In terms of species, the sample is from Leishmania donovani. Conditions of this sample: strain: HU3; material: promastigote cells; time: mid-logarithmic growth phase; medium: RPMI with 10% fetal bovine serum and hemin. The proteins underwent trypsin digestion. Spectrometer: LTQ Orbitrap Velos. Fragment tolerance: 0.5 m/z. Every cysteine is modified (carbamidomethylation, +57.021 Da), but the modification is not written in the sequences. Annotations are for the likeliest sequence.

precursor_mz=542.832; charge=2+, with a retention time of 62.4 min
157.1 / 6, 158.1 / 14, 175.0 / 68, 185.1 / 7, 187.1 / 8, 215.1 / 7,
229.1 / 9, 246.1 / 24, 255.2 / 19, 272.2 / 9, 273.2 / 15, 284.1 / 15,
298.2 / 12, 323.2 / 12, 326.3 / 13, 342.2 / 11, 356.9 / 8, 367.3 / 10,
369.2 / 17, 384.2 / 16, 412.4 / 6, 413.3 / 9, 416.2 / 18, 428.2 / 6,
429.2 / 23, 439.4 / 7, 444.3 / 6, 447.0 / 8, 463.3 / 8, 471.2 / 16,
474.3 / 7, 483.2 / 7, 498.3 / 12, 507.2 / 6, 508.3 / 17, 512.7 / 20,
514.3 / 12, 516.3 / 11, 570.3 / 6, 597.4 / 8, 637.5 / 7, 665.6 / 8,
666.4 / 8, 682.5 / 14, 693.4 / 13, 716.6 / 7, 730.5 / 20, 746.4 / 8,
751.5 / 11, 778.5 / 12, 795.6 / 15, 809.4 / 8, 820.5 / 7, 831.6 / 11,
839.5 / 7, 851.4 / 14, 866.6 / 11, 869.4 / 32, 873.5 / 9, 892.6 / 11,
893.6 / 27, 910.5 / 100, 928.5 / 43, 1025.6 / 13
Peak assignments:
y1-18 157.1
y1 175.0
y2-18 272.2
y2-17 273.2
y7^2 416.2
a4 428.2
y4-18 498.3
y4 516.3
b6 682.5
y6 730.5
b7-17 778.5
b7 795.6
y7 831.6
b8-18 892.6
b8-17 893.6
b8 910.5
y8 928.5
Sequence: RPTTLLIDR
How sure: 99%
Explained intensity: 43%
Backbone bonds with an ion: 7 of 8
Precursor neutral mass: 1083.649 Da
Order not fixed by the main ion series: T4-L5